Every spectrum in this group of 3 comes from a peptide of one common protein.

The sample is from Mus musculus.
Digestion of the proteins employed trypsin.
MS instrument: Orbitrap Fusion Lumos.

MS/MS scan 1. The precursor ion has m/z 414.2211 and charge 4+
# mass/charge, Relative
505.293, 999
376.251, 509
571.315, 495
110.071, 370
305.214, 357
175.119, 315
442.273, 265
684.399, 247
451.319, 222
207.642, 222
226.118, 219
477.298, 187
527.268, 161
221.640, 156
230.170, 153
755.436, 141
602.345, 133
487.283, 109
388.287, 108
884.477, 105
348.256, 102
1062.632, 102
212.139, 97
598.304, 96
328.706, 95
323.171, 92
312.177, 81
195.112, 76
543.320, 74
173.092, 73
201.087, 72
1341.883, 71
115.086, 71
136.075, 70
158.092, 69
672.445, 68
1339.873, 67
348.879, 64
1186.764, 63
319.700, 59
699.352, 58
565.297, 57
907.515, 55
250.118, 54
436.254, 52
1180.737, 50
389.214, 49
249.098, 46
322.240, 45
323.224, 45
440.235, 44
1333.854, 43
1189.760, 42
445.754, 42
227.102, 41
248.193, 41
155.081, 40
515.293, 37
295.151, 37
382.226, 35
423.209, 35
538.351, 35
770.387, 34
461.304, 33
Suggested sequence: (+304.21)-HELAEATASQHR (99%)
Fragment assignments:
571.32: b(2)
110.07: H immonium
305.21: tag ion
175.12: y(1)
442.27: b(1)
684.40: b(3)
527.27: y(4)
221.64: b(1)(2+)
755.44: b(4)
884.48: b(5)
598.30: y(5)
312.18: y(2)
543.32: a(2)
158.09: y(1)-NH3
699.35: y(6)
440.24: y(3)
295.15: y(2)-NH3
423.21: y(3)-NH3
770.39: y(7)

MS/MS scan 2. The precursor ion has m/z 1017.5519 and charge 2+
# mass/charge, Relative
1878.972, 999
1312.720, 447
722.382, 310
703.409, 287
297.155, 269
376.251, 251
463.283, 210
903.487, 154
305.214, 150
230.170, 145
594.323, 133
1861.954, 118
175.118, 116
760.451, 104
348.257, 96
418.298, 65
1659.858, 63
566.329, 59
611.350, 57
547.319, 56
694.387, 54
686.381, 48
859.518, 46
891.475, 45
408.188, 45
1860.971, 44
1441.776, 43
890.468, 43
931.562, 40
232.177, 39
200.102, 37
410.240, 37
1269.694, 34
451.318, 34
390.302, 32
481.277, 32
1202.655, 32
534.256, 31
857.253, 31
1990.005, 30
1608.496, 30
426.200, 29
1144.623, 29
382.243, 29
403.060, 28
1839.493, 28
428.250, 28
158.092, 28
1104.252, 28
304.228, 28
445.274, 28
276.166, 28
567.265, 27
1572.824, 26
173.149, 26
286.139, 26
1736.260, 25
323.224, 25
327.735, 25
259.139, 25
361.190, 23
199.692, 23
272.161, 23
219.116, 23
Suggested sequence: (+304.21)-ASMQPAQIAEGVGITTR (99%)
Fragment assignments:
1312.72: y(13)
722.38: b(4)
703.41: y(7)
297.16: internal-QPA
376.25: b(1)
463.28: b(2)
903.49: y(9)
305.21: tag ion
594.32: b(3)
175.12: y(1)
348.26: a(1)
566.33: a(3)
547.32: y(5)
694.39: a(4)
686.38: y(7)-NH3
891.48: b(6) isotope
890.47: b(6)
200.10: internal-AQ
410.24: internal-PAQI
481.28: internal-PAQIA
1202.66: b(9)
1144.62: y(11)
158.09: y(1)-NH3
445.27: b(2)-H2O
276.17: y(2)
286.14: internal-EGV
259.14: y(2)-NH3
272.16: internal-GIT

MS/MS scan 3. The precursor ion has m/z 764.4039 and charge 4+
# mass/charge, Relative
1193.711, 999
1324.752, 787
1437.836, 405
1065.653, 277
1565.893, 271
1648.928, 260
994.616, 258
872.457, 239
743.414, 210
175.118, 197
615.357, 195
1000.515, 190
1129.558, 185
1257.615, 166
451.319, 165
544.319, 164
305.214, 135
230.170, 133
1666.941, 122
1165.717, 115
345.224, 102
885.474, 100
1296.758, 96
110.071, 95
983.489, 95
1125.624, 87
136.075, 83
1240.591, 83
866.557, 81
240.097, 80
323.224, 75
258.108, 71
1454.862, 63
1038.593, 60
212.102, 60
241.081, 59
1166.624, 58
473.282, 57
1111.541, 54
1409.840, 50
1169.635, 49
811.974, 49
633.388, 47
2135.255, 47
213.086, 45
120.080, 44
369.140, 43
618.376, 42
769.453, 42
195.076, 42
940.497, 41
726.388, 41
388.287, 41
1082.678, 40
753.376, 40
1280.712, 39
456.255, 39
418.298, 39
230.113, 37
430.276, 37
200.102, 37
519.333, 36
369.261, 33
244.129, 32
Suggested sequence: (+304.21)-K(+304.21)EQAQMLQTMQEQEQAAQGLR (99%)
Fragment assignments:
1193.71: b(5)
1324.75: b(6)
1437.84: b(7)
1065.65: b(4)
1565.89: b(8)
1648.93: b(9)-H2O
994.62: b(3)
872.46: y(8)
743.41: y(7)
175.12: y(1)
615.36: y(6)
1000.52: y(9)
1129.56: y(10)
1257.62: y(11)
544.32: y(5)
305.21: tag ion
1666.94: b(9)
1165.72: a(5)
345.22: y(3)
1296.76: a(6)
983.49: y(9)-NH3
1240.59: y(11)-NH3
866.56: b(2)
240.10: internal-EQ-H2O
258.11: internal-EQ
212.10: internal-QT-H2O
473.28: y(4)
1111.54: y(10)-H2O
1409.84: a(7)
726.39: y(7)-NH3
456.26: y(4)-NH3
230.11: internal-QT
200.10: internal-QA
369.26: b(1)(2+)

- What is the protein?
  Nuclear mitotic apparatus protein 1 (Numa1, E9Q7G0).